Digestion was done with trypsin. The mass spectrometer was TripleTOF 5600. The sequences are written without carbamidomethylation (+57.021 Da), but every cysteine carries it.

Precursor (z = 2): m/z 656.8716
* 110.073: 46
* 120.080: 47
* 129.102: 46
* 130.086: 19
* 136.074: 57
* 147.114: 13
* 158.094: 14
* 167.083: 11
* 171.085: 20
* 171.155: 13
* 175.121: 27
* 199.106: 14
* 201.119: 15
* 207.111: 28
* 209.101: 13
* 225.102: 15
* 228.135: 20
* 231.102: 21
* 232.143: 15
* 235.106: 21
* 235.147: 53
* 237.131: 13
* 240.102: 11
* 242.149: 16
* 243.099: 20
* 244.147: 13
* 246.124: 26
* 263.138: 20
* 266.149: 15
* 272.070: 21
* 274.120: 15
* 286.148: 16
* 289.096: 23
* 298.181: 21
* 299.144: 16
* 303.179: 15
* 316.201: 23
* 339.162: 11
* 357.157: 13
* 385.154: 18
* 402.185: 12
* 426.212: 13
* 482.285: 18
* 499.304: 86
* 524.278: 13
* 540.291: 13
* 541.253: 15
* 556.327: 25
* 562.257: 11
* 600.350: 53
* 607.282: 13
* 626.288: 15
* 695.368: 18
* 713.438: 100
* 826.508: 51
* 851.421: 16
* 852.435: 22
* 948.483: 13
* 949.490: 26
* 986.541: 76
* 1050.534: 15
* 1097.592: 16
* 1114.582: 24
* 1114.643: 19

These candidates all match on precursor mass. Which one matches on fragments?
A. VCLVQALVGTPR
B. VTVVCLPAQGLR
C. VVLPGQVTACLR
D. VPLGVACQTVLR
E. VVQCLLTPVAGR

E fits best. Match counts for b and y ions: 2 for A, 1 for B, 2 for C, 1 for D and 8 for E.

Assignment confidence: almost certain, 99%
Labelled peaks: 158.094 (y1-17), 175.121 (y1), 228.135 (int VAG), 232.143 (y2), 286.148 (y3-17), 298.181 (int TPV), 303.179 (y3), 402.185 (int QCL), 499.304 (y5), 600.350 (y6), 713.438 (y7), 826.508 (y8), 986.541 (y9), 1097.592 (y10-17)